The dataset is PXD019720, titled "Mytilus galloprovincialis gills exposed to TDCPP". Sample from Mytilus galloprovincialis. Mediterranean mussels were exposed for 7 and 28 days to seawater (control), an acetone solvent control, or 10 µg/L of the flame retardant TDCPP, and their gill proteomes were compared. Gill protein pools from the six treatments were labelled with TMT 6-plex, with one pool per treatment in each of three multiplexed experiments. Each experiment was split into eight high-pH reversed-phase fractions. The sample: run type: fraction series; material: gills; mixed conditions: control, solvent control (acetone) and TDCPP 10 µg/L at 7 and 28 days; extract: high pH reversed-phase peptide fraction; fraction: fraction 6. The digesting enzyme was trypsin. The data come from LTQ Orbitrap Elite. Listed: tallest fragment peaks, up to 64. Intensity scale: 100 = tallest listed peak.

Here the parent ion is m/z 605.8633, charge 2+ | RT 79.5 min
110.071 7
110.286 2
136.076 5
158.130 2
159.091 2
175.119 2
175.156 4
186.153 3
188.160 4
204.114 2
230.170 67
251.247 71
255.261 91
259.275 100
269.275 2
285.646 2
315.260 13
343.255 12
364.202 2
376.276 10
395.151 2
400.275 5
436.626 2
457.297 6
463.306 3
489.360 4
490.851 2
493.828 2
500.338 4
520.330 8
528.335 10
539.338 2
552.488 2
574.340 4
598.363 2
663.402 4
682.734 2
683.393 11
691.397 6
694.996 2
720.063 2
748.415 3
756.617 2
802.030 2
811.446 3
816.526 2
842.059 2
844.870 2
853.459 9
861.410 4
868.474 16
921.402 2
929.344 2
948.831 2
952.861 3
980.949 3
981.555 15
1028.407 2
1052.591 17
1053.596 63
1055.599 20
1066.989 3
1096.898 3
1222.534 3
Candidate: [+229.1629]-LGGAYGSK[+229.1629]
Posterior probability: 65%
Alternatives: [+229.1629]-IGGAYGSK[+229.1629] (35%)
Observed mass: 1209.712 Da
Peak assignments, assuming the first: {"136.076": "imm Y", "230.170": "whole tag", "315.260": "a1", "343.255": "b1", "376.276": "y1", "400.275": "b2", "457.297": "b3", "463.306": "y2", "500.338": "a4", "520.330": "y3", "528.335": "b4", "663.402": "a5", "683.393": "y4", "691.397": "b5", "748.415": "b6", "811.446": "y6", "868.474": "y7"}